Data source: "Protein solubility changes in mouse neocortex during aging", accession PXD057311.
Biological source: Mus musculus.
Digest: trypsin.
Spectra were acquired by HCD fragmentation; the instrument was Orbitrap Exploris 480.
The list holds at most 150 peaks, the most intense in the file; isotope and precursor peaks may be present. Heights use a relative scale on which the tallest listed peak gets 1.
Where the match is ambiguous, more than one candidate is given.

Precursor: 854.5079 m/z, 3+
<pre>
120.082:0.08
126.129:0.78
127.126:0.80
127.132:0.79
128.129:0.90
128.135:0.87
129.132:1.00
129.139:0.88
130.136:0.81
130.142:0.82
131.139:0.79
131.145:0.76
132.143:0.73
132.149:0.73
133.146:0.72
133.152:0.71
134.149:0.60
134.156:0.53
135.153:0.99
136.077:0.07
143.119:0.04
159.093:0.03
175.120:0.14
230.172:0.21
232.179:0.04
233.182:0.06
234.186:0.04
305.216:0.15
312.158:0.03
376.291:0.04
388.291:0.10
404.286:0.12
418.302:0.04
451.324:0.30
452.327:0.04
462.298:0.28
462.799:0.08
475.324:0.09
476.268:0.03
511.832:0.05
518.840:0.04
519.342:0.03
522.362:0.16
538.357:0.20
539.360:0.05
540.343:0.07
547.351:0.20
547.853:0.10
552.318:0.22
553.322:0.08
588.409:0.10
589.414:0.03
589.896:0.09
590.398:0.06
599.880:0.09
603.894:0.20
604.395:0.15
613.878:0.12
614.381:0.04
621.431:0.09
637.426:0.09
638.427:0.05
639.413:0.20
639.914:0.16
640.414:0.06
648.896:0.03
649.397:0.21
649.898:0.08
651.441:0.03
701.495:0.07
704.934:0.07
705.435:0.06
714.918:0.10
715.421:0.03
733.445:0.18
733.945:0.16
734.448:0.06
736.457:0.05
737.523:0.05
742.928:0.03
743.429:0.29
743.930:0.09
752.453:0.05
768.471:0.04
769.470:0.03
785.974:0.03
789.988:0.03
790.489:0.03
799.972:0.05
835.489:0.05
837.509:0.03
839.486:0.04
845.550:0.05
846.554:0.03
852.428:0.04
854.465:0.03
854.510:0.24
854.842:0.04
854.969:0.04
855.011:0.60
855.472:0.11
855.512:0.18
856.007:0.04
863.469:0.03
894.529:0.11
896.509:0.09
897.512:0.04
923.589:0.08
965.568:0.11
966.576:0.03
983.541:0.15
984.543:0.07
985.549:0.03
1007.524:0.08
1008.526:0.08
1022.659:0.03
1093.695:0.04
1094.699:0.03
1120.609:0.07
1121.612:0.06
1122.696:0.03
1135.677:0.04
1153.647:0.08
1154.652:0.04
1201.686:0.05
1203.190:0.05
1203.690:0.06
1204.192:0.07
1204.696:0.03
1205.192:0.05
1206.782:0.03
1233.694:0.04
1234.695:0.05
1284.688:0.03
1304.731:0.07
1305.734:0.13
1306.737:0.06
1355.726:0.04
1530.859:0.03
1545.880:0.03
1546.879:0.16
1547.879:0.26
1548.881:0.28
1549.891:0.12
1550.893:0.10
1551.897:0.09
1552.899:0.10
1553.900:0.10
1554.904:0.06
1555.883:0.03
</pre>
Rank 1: (+304.21)-K(+304.21)ADIGIAMGISGSDVSK(+304.21) (near certain)
Elemental formula: C93[13C]21H196N22[15N]6O34S
Calculated mass: 2560.4716 Da
Precursor error: +11.8 ppm
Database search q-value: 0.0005
From protein: Sodium/potassium-transporting ATPase subunit alpha-2 (Atp1a2, Q6PIE5)
Residues: 724-740
Precursor neutral mass: 2560.502 Da
Peaks accounted for:
  126.129 reporter
  127.126 reporter
  127.132 reporter
  128.129 reporter
  128.135 reporter
  129.132 reporter
  129.139 reporter
  130.136 reporter
  130.142 reporter
  131.139 reporter
  131.145 reporter
  132.143 reporter
  132.149 reporter
  133.146 reporter
  133.152 reporter
  134.149 reporter
  134.156 reporter
  135.153 reporter
  305.216 intact tag
  451.324 y_1
  452.327 y_1 iso1
  462.298 b_3 2+
  462.799 b_3 2+ iso1
  518.840 b_4 2+
  519.342 b_4 2+ iso1
  538.357 y_2
  539.360 y_2 iso1
  547.351 b_5 2+
  547.853 b_5 2+ iso1
  603.894 b_6 2+
  604.395 b_6 2+ iso1
  637.426 y_3
  638.427 y_3 iso1
  639.413 b_7 2+
  639.914 b_7 2+ iso1
  640.414 b_7 2+ iso2
  704.934 b_8 2+
  705.435 b_8 2+ iso1
  733.445 b_9 2+
  733.945 b_9 2+ iso1
  734.448 y_4-H2O
  737.523 b_1
  752.453 y_4
  789.988 b_10 2+
  790.489 b_10 2+ iso1
  839.486 y_5
  854.510 precursor 3+
  854.842 precursor 3+ iso1
  896.509 y_6
  897.512 y_6 iso1
  923.589 b_3
  983.541 y_7
  984.543 y_7 iso1
  985.549 y_7 iso2
  1093.695 b_5
  1094.699 b_5 iso1
  1153.647 y_9
  1154.652 y_9 iso1
  1206.782 b_6
  1284.688 y_10
  1355.726 y_11